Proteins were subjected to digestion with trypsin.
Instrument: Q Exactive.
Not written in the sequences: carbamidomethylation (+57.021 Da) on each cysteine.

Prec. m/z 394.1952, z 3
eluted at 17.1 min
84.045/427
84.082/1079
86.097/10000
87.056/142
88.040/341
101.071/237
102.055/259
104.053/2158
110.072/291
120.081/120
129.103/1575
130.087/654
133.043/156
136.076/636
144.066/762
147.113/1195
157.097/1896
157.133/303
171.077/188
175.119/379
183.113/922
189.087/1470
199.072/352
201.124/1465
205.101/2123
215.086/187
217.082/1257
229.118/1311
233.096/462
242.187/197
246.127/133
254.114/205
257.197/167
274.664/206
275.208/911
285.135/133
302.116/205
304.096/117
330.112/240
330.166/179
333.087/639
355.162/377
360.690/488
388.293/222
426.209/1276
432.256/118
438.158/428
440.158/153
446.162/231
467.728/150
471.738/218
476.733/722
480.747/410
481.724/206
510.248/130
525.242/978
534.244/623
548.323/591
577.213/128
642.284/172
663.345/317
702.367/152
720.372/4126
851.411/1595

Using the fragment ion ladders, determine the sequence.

Precursor m/z 394.1952 at 3+ works out to 1179.564 Da neutral mass.

The y ions, taken from the C-terminus, build up from water plus a proton (19.018):
y1 147.113: +128.095 = K
y2 275.208: +128.095 = K
y3 388.293: +113.085 = L/I
y4 548.323: +160.030 = C(+57.02)
y5 663.345: +115.022 = D
y6 720.372: +57.027 = G
y7 851.411: +131.039 = M
End of the y ladder to MH+: 329.16 = a gap (residues unknown)

b series (read from the N-terminus; start 1.007, a proton):
b2 229.118: +228.111 = possibly D + L/I, or E + V, or M + P (order not shown)
b3 330.166: +101.048 = T

That gives [228.111 Da]TMGDCLKK; these steps do not settle the rest. Mass does not tell L from I, so L stands for either.

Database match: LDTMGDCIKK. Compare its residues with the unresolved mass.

- LD: calculated 228.111, observed 228.111
Whole peptide: calculated 1179.563 Da, measured 1179.564.

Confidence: near certain, 99%
Peak labels: immonium L/I = 86.10 | y6 = 720.37 | immonium M = 104.05 | internal-TM-CO = 205.10 | y7 = 851.41 | y1-H2O = 129.10 | internal-DT-CO = 189.09 | a2 = 201.12 | b2 = 229.12 | y7++ = 426.21 | internal-DT = 217.08 | y1 = 147.11 | immonium K-NH3 = 84.08 | y9-H2O++ = 525.24 | y2 = 275.21 | y8++ = 476.73 | y1-NH3 = 130.09 | internal-GDC = 333.09 | y9++ = 534.24 | y4 = 548.32 | y6++ = 360.69 | internal-TM = 233.10 | internal-DT-H2O = 199.07 | immonium D = 88.04 | y5 = 663.35 | y3 = 388.29 | y4++ = 274.66 | internal-IK = 242.19 | internal-TM-H2O = 215.09 | b3 = 330.17 | y2-H2O = 257.20 | immonium C(cam) = 133.04 | y6-H2O = 702.37 | y8-H2O++ = 467.73 | internal-MGD = 304.10